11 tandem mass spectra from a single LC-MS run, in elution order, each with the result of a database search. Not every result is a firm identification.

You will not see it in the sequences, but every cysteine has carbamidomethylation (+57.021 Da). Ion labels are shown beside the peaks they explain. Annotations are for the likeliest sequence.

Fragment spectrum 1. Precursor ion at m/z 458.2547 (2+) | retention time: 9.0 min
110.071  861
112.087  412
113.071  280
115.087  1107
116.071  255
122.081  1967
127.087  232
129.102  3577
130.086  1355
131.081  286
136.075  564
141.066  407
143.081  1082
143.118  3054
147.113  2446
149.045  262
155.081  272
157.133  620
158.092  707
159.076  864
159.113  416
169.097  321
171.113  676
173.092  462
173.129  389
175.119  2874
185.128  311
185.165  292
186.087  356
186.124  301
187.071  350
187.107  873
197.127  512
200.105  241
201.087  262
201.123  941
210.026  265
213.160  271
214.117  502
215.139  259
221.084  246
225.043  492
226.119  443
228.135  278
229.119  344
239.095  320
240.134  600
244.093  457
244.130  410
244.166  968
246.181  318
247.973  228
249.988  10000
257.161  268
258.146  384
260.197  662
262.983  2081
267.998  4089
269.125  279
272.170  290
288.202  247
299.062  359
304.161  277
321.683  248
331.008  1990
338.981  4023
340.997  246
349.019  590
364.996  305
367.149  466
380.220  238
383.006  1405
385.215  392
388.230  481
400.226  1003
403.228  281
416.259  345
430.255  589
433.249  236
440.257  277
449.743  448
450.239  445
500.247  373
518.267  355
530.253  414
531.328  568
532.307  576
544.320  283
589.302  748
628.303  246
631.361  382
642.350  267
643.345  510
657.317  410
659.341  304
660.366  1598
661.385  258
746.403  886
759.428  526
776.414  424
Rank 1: unidentified

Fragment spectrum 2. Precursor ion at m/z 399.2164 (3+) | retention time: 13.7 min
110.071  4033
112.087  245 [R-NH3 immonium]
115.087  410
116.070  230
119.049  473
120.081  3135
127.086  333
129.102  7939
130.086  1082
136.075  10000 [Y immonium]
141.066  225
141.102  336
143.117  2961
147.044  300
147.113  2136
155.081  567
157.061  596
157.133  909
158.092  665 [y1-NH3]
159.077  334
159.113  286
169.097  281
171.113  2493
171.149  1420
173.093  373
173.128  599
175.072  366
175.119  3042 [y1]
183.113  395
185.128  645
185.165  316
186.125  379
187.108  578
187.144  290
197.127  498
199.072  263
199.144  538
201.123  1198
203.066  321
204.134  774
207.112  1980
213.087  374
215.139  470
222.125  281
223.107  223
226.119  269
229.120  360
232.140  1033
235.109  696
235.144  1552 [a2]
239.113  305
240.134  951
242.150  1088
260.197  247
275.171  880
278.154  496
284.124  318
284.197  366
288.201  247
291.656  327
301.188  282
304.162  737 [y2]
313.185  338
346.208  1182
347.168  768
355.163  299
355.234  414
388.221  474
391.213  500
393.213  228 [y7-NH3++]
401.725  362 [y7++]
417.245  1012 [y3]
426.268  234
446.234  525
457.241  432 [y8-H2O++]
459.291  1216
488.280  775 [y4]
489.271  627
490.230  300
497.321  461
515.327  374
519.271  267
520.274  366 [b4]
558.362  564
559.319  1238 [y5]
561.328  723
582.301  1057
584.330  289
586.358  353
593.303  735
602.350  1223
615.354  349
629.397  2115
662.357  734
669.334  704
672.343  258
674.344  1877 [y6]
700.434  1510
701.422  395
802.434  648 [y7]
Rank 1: YVEKDAALER picked at isotope +2 (prob. 0.90)
Modifications: none
Elemental formula: C52H84N14O18

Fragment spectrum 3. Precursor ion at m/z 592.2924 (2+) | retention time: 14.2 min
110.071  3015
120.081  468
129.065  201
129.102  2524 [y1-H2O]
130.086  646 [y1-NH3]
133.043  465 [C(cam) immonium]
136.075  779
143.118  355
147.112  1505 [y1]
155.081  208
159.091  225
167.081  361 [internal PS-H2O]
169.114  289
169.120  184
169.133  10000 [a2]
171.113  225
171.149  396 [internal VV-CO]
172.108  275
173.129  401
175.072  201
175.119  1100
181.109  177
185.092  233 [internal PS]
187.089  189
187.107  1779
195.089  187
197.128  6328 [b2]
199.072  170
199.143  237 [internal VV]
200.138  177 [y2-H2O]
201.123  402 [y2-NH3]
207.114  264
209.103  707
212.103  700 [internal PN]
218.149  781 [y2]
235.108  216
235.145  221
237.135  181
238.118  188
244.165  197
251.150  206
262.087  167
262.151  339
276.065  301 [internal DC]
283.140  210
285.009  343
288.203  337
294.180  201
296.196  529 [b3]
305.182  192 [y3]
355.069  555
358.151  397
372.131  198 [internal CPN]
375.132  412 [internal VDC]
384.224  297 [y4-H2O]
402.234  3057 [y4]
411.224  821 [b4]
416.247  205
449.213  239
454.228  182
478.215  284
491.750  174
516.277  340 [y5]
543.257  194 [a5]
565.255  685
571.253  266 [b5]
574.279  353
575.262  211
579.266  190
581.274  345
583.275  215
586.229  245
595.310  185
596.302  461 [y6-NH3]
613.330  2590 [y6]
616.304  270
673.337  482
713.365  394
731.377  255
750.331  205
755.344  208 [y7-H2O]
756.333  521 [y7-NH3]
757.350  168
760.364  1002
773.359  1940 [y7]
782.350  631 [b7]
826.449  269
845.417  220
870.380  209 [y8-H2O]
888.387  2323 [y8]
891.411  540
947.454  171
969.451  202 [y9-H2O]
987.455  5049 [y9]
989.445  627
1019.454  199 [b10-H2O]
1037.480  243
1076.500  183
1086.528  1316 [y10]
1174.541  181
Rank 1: PVVDCPNPSAK (prob. 0.99)
Modifications: only the fixed ones
Elemental formula: C50H82N14O17S

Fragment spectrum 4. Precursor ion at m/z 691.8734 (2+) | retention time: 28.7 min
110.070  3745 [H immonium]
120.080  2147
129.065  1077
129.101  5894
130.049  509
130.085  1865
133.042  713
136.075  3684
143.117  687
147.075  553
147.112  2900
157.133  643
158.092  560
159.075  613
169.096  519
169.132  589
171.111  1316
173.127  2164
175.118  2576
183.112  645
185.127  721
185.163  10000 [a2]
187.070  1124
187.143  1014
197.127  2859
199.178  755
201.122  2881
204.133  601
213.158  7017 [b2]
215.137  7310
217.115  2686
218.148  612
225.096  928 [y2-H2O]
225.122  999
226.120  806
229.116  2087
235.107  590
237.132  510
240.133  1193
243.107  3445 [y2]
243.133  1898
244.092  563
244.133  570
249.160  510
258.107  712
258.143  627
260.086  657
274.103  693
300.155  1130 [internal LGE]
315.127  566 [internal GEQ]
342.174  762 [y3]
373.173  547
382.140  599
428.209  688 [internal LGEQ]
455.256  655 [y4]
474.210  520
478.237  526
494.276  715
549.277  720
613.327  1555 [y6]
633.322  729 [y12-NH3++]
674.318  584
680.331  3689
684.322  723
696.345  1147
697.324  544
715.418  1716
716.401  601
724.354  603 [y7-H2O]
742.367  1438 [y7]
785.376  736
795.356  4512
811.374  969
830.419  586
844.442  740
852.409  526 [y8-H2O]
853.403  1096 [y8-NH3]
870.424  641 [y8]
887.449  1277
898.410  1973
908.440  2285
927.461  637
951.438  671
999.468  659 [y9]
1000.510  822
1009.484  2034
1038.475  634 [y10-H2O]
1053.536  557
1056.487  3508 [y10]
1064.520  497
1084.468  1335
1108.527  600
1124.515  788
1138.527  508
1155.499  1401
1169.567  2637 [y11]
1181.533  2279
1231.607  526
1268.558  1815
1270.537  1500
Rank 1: VILGEQEGTLVHS picked at isotope +1 (prob. 0.99)
Modifications: none
Elemental formula: C60H100N16O21

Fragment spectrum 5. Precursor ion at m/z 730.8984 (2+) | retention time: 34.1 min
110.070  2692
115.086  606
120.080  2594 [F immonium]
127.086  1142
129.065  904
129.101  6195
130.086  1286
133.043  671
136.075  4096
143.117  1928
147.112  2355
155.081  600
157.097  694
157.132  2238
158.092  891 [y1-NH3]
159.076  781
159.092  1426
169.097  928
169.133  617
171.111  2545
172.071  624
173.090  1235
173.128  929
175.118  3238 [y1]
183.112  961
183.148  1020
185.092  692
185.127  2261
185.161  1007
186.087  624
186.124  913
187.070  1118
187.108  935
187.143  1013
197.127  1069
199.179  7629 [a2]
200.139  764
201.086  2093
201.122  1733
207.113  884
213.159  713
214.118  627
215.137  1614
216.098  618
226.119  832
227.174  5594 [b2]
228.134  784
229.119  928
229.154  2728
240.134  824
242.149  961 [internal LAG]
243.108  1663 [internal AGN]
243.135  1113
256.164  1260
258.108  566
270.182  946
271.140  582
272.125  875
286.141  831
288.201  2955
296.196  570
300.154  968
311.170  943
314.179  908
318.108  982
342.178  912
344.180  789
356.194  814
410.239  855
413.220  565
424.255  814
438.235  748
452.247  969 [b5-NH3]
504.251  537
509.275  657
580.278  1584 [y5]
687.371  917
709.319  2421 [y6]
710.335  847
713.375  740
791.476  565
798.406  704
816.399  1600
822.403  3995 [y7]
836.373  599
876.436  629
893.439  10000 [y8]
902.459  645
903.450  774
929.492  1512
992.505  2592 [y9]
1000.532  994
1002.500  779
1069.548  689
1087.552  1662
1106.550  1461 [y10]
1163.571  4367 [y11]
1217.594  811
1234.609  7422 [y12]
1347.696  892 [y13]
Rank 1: ILAGNVALENSGFR (prob. 0.99)
Modifications: none
Elemental formula: C64H105N19O20

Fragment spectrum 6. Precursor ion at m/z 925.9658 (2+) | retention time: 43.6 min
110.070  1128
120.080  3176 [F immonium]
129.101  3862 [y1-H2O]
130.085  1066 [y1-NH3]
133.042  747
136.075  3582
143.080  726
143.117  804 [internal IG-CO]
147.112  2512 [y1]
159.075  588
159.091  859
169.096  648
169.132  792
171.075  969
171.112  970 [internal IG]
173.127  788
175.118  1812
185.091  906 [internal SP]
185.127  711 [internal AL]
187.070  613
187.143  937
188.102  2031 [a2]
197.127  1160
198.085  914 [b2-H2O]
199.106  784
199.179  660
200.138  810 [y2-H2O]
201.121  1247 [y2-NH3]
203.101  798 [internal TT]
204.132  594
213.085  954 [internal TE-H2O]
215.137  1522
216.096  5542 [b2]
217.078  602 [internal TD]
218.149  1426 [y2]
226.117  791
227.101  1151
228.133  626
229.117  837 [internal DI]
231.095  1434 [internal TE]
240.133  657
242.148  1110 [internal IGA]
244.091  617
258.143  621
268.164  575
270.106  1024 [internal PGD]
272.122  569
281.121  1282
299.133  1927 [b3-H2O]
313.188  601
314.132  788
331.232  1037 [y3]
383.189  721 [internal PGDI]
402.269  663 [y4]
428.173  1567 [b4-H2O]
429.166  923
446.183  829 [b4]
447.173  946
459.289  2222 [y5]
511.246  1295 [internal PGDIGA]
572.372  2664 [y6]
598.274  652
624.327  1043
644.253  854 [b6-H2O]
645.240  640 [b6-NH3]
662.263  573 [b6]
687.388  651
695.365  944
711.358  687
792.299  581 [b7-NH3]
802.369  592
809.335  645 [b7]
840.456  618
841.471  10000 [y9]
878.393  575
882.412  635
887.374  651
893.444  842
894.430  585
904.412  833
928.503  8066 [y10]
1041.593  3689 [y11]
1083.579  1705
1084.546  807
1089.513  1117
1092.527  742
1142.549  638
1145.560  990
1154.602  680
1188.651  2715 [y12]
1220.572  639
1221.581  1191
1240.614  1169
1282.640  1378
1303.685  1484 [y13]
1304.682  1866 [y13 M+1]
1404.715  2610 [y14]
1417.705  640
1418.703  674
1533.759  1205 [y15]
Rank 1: NTTETDFLSPGDIGALAK picked at isotope +1 (prob. 0.99)
Modifications: none
Elemental formula: C80H128N20O30

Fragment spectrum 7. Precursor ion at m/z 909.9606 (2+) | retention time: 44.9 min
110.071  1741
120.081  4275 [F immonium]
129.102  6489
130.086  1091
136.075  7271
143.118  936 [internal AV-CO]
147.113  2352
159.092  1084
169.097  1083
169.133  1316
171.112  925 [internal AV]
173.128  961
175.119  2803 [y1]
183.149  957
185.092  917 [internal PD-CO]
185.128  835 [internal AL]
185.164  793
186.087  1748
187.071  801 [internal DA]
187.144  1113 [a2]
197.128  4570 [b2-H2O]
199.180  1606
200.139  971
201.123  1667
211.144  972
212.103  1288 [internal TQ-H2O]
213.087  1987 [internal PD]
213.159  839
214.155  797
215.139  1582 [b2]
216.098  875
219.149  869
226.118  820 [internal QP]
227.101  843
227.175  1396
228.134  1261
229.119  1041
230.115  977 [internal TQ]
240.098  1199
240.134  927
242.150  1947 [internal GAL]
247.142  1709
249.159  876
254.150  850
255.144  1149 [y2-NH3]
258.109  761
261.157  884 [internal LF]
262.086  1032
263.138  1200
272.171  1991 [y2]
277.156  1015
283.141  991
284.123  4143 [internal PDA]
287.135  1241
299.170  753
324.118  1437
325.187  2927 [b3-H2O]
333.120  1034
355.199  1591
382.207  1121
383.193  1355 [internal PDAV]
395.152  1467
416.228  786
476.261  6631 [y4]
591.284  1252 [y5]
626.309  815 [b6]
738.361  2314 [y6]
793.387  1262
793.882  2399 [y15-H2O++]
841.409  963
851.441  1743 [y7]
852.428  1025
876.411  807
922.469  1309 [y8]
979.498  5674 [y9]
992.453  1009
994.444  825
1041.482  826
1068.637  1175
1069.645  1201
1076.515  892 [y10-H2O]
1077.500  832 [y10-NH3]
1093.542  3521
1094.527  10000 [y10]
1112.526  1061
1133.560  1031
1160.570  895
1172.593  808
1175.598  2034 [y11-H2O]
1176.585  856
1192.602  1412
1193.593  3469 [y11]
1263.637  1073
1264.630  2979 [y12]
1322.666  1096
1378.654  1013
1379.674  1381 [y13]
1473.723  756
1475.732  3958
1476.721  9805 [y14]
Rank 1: LTQPDAVN[Deamidated]GALFDGFPR (prob. 0.85)
Modifications: deamidation on N8
Elemental formula: C82H123N21O26

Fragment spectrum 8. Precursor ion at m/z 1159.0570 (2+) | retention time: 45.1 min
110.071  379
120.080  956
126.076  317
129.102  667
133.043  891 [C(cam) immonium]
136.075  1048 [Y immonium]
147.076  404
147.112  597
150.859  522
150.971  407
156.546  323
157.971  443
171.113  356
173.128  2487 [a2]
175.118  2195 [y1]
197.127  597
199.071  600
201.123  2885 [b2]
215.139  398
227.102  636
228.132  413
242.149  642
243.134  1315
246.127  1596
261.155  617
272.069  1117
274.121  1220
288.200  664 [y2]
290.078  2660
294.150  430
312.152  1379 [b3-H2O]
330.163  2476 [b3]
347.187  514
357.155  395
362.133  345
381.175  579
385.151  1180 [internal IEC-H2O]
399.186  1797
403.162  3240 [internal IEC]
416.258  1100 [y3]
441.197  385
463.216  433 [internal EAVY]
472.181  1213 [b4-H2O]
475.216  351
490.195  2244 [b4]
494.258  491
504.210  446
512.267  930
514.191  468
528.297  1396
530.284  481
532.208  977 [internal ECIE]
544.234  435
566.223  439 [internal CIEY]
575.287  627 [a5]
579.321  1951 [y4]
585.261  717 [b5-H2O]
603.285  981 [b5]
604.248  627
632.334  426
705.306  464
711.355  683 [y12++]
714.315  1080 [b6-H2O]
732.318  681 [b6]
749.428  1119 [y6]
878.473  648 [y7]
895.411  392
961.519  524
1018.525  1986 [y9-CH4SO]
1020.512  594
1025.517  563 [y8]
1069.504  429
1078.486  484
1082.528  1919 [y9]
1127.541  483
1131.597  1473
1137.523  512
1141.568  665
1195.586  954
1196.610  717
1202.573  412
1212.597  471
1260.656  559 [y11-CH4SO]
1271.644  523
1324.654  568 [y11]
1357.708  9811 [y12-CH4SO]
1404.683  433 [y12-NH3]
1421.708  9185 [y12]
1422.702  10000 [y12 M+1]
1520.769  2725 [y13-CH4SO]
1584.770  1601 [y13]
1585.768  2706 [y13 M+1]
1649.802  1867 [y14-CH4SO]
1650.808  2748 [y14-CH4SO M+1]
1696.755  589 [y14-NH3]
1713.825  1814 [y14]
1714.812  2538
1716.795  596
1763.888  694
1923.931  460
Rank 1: SIECIEYPELGM[Oxidation]EAVYQIR picked at isotope +1 (prob. 0.99)
Modifications: oxidation on M12
Elemental formula: C101H158N24O34S2

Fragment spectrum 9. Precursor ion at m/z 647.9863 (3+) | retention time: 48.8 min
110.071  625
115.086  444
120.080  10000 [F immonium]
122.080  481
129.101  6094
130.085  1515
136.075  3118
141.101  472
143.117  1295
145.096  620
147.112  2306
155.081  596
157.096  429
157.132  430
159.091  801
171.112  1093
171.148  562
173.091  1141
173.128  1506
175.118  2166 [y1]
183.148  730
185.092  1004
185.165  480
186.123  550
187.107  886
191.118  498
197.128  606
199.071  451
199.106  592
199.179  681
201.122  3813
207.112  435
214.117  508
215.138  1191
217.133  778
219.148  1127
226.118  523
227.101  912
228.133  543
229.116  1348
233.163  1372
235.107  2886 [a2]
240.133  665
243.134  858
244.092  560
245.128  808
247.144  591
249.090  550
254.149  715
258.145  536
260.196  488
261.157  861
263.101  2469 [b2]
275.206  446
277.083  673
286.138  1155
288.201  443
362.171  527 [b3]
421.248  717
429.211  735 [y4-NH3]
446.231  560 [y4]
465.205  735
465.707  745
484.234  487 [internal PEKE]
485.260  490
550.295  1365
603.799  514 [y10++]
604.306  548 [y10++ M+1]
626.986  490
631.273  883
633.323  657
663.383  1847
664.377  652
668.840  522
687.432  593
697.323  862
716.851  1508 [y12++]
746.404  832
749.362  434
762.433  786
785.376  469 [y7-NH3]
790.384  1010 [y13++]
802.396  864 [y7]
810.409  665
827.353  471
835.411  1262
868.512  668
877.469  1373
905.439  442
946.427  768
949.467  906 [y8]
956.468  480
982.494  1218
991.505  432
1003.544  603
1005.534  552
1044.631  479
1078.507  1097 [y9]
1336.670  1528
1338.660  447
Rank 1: N[Deamidated]FVFPEKEFNELEAAR picked at isotope +1 (prob. 0.90)
Modifications: deamidation on N1
Elemental formula: C89H129N21O28

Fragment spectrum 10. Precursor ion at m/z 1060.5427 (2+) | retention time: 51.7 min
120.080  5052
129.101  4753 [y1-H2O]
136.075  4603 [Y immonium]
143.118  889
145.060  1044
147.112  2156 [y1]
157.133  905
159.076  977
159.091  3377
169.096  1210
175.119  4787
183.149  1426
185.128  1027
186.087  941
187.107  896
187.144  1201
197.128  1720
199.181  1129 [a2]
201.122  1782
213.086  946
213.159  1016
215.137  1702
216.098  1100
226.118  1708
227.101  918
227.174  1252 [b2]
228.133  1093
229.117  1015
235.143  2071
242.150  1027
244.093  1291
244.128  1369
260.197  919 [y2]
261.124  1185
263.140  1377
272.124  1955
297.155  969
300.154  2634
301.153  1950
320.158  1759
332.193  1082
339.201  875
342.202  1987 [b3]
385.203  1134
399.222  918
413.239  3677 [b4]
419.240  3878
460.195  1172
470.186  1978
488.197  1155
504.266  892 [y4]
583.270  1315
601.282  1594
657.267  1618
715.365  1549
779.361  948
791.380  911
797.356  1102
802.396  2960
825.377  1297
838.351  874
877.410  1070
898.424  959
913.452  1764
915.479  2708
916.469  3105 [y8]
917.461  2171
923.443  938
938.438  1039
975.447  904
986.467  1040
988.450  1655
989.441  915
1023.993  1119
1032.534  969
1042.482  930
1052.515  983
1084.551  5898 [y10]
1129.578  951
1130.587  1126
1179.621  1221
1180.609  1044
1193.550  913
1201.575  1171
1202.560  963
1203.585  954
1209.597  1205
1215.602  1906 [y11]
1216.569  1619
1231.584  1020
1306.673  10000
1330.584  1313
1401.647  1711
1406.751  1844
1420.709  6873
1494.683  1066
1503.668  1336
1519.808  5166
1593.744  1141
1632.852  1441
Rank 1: LLDAIVDYMPAPTDVEDIK picked at isotope +2 (prob. 0.99)
Modifications: none
Elemental formula: C95H152N20O32S

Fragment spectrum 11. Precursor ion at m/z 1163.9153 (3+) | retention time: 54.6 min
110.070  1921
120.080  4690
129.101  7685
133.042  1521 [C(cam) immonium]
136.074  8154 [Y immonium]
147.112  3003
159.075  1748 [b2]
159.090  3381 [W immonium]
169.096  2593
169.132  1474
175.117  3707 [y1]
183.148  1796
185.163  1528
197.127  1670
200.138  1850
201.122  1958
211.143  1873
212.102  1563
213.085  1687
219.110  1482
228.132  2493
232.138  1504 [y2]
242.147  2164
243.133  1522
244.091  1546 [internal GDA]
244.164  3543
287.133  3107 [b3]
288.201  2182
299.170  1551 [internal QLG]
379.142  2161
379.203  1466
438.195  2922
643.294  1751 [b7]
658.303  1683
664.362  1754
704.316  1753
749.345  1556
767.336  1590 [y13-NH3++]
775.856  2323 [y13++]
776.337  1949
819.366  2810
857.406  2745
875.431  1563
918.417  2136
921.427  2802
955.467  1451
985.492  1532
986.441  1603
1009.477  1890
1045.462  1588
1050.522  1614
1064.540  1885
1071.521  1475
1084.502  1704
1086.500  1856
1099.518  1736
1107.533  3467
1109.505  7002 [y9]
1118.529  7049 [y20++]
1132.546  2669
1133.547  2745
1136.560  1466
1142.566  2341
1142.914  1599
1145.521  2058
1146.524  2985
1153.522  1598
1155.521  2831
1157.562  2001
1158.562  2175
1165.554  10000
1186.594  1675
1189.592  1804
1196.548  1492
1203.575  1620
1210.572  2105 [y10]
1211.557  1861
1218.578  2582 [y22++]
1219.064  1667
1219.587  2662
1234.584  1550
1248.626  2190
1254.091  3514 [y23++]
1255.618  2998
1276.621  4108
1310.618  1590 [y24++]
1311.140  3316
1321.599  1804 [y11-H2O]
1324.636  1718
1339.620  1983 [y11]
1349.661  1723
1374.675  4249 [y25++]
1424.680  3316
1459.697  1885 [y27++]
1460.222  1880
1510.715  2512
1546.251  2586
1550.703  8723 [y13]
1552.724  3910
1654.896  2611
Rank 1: SAQLGDAVQLASLPPAGDILPNETPCYITGWGR + a sodium ion in place of a proton (+21.982 Da) (site open) (prob. 0.40)

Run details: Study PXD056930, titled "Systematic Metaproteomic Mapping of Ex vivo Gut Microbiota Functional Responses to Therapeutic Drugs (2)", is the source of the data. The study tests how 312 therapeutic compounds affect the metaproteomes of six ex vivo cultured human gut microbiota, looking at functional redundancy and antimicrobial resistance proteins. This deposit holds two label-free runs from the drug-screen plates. Experimental condition: organism: human gut metagenome; material: feces (ex vivo cultured gut microbiota). Proteins were cut into peptides with trypsin. The fragmentation method was HCD, and the measurements were made on Orbitrap Exploris 480.